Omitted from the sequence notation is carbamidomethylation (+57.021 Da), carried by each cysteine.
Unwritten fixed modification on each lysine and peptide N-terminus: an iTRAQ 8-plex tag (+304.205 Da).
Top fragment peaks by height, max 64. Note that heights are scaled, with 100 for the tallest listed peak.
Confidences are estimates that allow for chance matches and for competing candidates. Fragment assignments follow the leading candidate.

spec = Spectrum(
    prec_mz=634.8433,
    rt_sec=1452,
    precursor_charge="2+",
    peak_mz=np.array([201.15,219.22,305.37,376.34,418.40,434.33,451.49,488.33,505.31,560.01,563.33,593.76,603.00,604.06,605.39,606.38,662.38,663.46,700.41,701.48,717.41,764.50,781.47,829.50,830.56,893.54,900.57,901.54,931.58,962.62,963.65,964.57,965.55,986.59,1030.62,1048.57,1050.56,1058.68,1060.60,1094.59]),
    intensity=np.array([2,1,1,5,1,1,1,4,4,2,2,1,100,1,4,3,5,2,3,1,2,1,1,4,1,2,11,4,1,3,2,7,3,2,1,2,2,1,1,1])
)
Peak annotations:
376.34: b(1)
505.31: b(2)
781.47: b(4)
893.54: y(7)
Proposed peptides:
1) AEM(ox)ETLVR (confidence 0.90)
Modifications: oxidation on M3; Calculated monoisotopic mass: 1267.6749 Da; Explained intensity: 6%; Cleavages seen: 3 of 7; Precursor neutral mass: 1267.672 Da; Residues the ladder does not order: M3-E4, T5-R8

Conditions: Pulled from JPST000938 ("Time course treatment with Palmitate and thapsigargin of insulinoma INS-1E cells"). Sample origin: Rattus rattus. Sample details: material: INS-1E insulinoma cells; strain: INS-1E. The enzyme used for digestion was trypsin. Fragmentation: CID; instrument: LTQ Orbitrap Velos. Fragment m/z values are accurate only to about 0.5.